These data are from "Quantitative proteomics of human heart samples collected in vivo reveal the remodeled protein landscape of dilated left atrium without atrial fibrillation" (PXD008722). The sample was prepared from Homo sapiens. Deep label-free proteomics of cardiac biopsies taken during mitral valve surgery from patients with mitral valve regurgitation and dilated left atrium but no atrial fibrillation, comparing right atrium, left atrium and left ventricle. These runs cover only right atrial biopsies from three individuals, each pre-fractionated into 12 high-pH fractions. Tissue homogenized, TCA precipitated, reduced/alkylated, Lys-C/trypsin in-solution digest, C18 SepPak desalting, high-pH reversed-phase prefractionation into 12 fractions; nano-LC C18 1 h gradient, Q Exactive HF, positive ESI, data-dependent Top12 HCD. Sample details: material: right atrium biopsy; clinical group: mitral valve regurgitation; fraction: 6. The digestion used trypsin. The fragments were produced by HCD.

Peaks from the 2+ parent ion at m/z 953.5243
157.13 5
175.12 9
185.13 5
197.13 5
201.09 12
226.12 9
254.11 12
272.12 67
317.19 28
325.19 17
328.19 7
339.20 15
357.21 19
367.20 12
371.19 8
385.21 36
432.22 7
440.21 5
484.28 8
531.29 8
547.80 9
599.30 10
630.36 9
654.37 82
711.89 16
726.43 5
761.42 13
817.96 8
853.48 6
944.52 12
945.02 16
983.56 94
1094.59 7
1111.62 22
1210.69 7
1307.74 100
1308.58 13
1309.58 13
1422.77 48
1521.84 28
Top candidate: EAAIVDPVQPQKVVDAAR - 0.99
Mods: none
Calculated monoisotopic mass: 1905.0320 Da
Error: +1.1 ppm
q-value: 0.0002
Source protein: Hydroxyacylglutathione hydrolase, mitochondrial (HAGH, Q16775)
Protein positions: 72-89
Species: Homo sapiens
Measured neutral mass: 1905.034 Da
Annotated peaks: 157.13 [int. AI-CO]; 175.12 [y(1)+]; 185.13 [int. AI]; 197.13 [int. PV]; 201.09 [b(2)+]; 226.12 [int. QP]; 254.11 [b(3)-H2O+]; 272.12 [b(3)+]; 317.19 [y(3)+]; 325.19 [int. PVQ]; 328.19 [int. IVD]; 357.21 [a(4)+]; 367.20 [b(4)-H2O+]; 385.21 [b(4)+]; 432.22 [y(4)+]; 440.21 [int. DPVQ]; 484.28 [b(5)+]; 531.29 [y(5)+]; 547.80 [y(10)-NH3++]; 599.30 [b(6)+]; 630.36 [y(6)+]; 654.37 [y(12)++]; 711.89 [y(13)++]; 761.42 [y(14)++]; 817.96 [y(15)++]; 853.48 [y(16)++]; 944.52 [parent-H2O++]; 945.02 [parent-NH3++]; 983.56 [y(9)+]; 1094.59 [y(10)-NH3+]; 1111.62 [y(10)+]; 1210.69 [y(11)+]; 1307.74 [y(12)+]; 1422.77 [y(13)+]; 1521.84 [y(14)+]